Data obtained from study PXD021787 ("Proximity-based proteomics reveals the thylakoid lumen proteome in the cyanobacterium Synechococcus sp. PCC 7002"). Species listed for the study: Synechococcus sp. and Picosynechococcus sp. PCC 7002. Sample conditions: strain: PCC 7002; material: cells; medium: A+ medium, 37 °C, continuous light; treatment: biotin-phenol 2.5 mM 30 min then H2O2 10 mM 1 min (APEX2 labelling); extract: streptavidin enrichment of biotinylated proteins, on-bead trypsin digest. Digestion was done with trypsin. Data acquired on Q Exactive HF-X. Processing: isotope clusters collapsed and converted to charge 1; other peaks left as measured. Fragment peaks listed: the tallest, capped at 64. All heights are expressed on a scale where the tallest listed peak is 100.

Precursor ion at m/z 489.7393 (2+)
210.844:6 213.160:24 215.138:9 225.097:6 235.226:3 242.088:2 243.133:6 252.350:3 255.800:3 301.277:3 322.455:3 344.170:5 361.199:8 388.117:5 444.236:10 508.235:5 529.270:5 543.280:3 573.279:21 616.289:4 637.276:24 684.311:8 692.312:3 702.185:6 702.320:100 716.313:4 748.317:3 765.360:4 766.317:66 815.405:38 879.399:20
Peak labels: 361.199 -> y2, 508.235 -> y3, 637.276 -> y4, 766.317 -> y5, 879.399 -> y6, 213.160 -> b2, 344.170 -> y2-NH3, 444.236 -> y3-CH4SO, 573.279 -> y4-CH4SO, 702.320 -> y5-CH4SO, 748.317 -> y5-H2O, 815.405 -> y6-CH4SO
Rank 1: VLEEM(+15.99)WR
Assignment confidence: very strong, 99%
Modifications: oxidation on M5
Formula: C43H67N11O13S
Matched intensity: 79%
From protein: Ferrochelatase (hemH, B1XL79)
Neutral mass: 977.464 Da
Order not shown by the fragments: W6-R7